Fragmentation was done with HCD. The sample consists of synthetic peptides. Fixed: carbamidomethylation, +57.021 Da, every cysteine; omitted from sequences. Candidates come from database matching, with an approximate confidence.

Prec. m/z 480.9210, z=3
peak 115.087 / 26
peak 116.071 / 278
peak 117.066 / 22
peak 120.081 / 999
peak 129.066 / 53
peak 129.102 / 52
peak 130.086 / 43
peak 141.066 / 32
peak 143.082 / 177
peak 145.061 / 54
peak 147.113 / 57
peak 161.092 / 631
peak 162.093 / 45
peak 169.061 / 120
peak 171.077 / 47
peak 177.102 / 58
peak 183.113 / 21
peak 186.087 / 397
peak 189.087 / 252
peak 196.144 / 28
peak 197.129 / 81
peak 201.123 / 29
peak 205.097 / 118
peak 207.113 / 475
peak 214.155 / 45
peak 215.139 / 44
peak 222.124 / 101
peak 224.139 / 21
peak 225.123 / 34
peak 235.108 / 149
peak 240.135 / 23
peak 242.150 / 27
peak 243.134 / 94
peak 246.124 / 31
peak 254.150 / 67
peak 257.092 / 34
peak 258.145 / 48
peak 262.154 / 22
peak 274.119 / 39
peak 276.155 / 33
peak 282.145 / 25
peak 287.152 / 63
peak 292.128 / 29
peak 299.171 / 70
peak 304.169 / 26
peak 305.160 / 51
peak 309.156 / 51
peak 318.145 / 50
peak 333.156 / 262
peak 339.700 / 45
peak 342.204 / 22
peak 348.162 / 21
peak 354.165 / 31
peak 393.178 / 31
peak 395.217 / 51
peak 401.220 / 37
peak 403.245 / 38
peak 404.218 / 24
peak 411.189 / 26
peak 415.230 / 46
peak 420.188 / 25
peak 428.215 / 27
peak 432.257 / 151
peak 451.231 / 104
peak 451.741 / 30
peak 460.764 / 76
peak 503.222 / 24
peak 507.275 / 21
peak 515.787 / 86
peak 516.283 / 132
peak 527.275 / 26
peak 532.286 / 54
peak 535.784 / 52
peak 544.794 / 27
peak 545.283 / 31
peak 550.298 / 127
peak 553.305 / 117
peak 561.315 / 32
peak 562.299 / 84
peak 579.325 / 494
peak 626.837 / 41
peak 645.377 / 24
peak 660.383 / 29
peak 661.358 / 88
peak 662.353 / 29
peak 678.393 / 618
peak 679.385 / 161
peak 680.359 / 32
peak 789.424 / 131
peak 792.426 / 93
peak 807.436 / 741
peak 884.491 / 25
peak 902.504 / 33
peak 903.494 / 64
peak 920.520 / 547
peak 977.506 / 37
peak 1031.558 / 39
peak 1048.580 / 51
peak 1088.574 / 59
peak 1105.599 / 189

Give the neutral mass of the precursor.
Neutral mass = 3 × (m/z − 1.00728) = 1439.741 Da.

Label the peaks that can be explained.
immonium F 120.08
y1-18 129.10
y1-17 130.09
y1 147.11
a2 161.09
a2 isotope 162.09
b2-18 171.08
int. FG-28 177.10
int. GQ 186.09
b2 189.09
int. FG 205.10
int. SF-28 207.11
int. QL-28 214.16
int. LE-28 215.14
int. LE-18 225.12
int. SF 235.11
int. QL 242.15
int. LE 243.13
y2-18 258.15
int. SFG-18 274.12
y2 276.16
int. SFG 292.13
int. GQL 299.17
b3-18 318.15
int. FGQ 333.16
y5^2+ 339.70
int. LEV 342.20
b4 393.18
y6-18^2+ 395.22
int. VFR 403.25
y6^2+ 404.22
y3-17 415.23
int. SFGQ 420.19
int. GQLE 428.22
y3 432.26
y7^2+ 460.76
b5-18 503.22
y8-18^2+ 515.79
y8-17^2+ 516.28
int. EVFR 532.29
y9-17^2+ 544.79
y9^2+ 553.31
y4-18 561.32
y4-17 562.30
y4 579.33
y10^2+ 626.84
y5-18 660.38
y5 678.39
y6-18 789.42
y6 807.44
y7-18 902.50
y7-17 903.49
y7 920.52
y8-17 1031.56
y8 1048.58
y9-17 1088.57
y9 1105.60

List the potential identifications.
TSFGQLEVFREK
Estimated probability: 99%